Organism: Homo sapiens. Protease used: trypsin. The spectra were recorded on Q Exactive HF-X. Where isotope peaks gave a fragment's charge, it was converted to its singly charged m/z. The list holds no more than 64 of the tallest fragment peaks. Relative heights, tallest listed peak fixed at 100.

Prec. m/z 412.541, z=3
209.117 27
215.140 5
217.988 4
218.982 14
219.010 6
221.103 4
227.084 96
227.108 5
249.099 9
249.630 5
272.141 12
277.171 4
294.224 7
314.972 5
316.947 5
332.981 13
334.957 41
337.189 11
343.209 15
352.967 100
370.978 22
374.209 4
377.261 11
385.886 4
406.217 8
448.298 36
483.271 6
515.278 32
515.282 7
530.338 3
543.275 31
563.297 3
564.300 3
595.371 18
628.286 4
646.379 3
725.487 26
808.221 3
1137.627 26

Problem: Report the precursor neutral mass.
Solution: A neutral mass of 1234.601 Da follows from (m/z − 1.00728) × 3.

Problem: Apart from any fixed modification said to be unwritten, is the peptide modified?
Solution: Yes. On the peptide: a heavy SILAC label on R2, phosphorylation on T7 and a heavy SILAC label on R9.

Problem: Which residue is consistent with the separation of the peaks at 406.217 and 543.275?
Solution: Observed difference: 137.058. Matching residue: histidine (H). Residue mass: 137.059.

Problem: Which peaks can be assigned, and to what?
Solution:
294.224  y2
277.171  b2
406.217  b3
543.275  b4
272.141  b4²⁺
377.261  y3-H3PO4
448.298  y4-H3PO4
595.371  y5-H3PO4
515.278  a4

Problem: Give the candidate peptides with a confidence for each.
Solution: NR(+6.02)EHFAT(+79.97)IR(+6.02)
Confidence in the match: 99%
Other candidates: none close